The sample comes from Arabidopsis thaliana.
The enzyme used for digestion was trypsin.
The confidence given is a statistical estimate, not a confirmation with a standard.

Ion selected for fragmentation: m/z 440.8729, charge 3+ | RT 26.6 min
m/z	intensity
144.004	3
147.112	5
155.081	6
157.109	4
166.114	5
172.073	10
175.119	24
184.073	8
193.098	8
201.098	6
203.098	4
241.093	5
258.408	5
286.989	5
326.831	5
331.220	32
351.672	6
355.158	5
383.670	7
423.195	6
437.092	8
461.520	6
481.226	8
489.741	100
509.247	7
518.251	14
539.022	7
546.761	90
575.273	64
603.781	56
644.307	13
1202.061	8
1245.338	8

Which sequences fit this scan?
  GGGGGGPGYSQDRR: secure, 99%

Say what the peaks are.
- 489.741: y8(2+)
- 546.761: y10(2+)
- 575.273: y11(2+)
- 603.781: y12(2+)
- 331.220: y2
- 175.119: y1
- 518.251: y9(2+)
- 644.307: y5-NH3
- 172.073: b3
- 481.226: y8-NH3(2+)
- 509.247: y9-H2O(2+)
- 155.081: int(GP)
- 166.114: y2(2+)
- 157.109: y1-H2O

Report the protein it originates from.
DEAD-box ATP-dependent RNA helicase 40 (RH40, Q9SQV1), residues 816 to 829 (not unique: other genes encoding it, 1).

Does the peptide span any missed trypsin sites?
Count: 1. Location: after R13.

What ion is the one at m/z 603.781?
The peak at m/z 603.781 is assigned to y12(2+), which represents the last 12 residues (GGGGPGYSQDRR), charge 2+.